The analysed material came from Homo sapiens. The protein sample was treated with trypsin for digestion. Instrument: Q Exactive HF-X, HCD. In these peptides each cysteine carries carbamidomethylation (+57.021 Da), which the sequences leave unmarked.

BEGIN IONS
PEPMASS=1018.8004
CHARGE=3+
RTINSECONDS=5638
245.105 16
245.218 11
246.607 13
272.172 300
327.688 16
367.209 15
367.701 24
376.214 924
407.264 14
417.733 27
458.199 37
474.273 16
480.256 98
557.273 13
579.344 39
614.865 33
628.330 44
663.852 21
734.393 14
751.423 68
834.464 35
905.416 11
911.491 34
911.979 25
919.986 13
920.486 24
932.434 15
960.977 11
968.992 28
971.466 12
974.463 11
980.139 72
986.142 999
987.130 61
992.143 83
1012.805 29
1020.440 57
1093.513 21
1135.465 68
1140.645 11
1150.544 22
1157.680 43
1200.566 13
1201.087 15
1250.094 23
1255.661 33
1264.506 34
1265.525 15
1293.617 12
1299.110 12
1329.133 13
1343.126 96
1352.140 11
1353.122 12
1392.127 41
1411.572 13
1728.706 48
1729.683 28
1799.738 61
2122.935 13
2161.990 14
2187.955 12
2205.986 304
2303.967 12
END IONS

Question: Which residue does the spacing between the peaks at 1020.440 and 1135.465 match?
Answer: The spacing comes out at 115.025. That corresponds to aspartate (D), residue mass 115.027.

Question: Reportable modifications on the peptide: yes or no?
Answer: Yes, it is modified: phosphorylation on T20.

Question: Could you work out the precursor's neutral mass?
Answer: By the relation M = (m/z − 1.00728) × 3, M is 3053.379 Da.

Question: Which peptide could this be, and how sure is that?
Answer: GREDVSNFDDEFTSEAPILT(+79.97)PPREPR [near certain]

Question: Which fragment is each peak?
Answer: parent-H3PO4+++ at 986.142, y(6)++ at 376.214, b(20)-H3PO4+ at 2205.986, y(2)+ at 272.172, internal PPRE at 480.256, b(24)-H3PO4++ at 1343.126, b(10)+ at 1135.465, y(6)+ at 751.423, b(16)+ at 1799.738, b(9)+ at 1020.440, b(15)+ at 1728.706, y(10)++ at 628.330, y(10)-H3PO4+ at 1157.680, b(24)++ at 1392.127, y(10)-H3PO4++ at 579.344, b(4)+ at 458.199, y(7)-H3PO4+ at 834.464, b(11)+ at 1264.506, y(16)-H3PO4++ at 911.491, y(10)+ at 1255.661, y(11)-H3PO4++ at 614.865, parent-H2O+++ at 1012.805, y(17)-H3PO4++ at 968.992, y(7)-H3PO4++ at 417.733, y(6)-NH3++ at 367.701, y(22)-H3PO4++ at 1250.094, y(11)++ at 663.852, y(5)++ at 327.688, y(8)-H3PO4++ at 474.273, y(6)-H2O++ at 367.209, y(7)+ at 932.434, y(6)-NH3+ at 734.393, b(22)-H3PO4++ at 1200.566, b(12)+ at 1411.572, b(5)+ at 557.273, b(19)+ at 2122.935, b(20)+ at 2303.967, y(22)++ at 1299.110, b(8)+ at 905.416

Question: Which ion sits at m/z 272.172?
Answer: It is y(2)+ at m/z 272.172: the last 2 residues (PR), charge 1+.